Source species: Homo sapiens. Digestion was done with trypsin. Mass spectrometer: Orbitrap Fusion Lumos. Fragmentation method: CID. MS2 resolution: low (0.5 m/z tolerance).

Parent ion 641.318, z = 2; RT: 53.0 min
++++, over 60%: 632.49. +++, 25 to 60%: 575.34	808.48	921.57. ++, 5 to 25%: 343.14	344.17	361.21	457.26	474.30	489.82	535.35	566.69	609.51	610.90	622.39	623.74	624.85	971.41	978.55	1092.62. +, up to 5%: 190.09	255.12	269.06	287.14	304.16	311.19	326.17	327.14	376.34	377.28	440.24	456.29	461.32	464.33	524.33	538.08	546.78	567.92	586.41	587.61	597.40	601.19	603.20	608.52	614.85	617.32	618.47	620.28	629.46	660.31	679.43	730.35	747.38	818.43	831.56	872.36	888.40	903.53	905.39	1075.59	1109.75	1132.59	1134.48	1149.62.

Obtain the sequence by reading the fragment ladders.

The precursor m/z of 641.318 at charge 2+ translates to a neutral mass of 1280.621 Da.

Beginning at water plus a proton (19.018), read the y ions from the C-terminus:
y2 190.09: +171.07 = a gap that may be G + N (this step gives no order)
y3 304.16: +114.07 = N
y4 361.21: +57.05 = G
y5 474.30: +113.09 = L/I
y? 660.31: +186.01 = a gap that may be W, or A + D, or E + G, or S + V (this step gives no order)
y? 747.38: +87.07 = S
From: last y ion; to: whole peptide (MH+); difference: 534.25 = an unassigned stretch

b ions, from the N-terminus, starting at a proton (1.007):
b1 377.28: +376.27 = F with the terminal +229.16
b2 464.33: +87.05 = S
b3 535.35: +71.02 = A
b4 622.39: +87.04 = S
b5 679.43: +57.04 = G
b6 808.48: +129.05 = E
b7 921.57: +113.09 = L/I
b8 978.55: +56.98 = G
b9 1092.62: +114.07 = N
b10 1149.62: +57.00 = G
Between the last b ion and the whole peptide (MH+ - H2O): 114.00 = N

The matched peptide is [TMT6plex]-FSASGELGNGN, calculated mass 1280.620 Da. The steps do not tell L from I, so the letters chosen there are not shown by the ladders.

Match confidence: confident, 99%
Fragment ions: y2 at 190.09 | y3 at 304.16 | y4-H2O at 343.14 | y4-NH3 at 344.17 | y4 at 361.21 | b1 at 377.28 | y5-NH3 at 457.26 | b2 at 464.33 | y5 at 474.30 | b3 at 535.35 | b4 at 622.39 | prec-H2O 2+ at 632.49 | y7 at 660.31 | b5 at 679.43 | y8-NH3 at 730.35 | y8 at 747.38 | b6 at 808.48 | b7 at 921.57 | b8 at 978.55 | b9-NH3 at 1075.59 | b9 at 1092.62 | b10 at 1149.62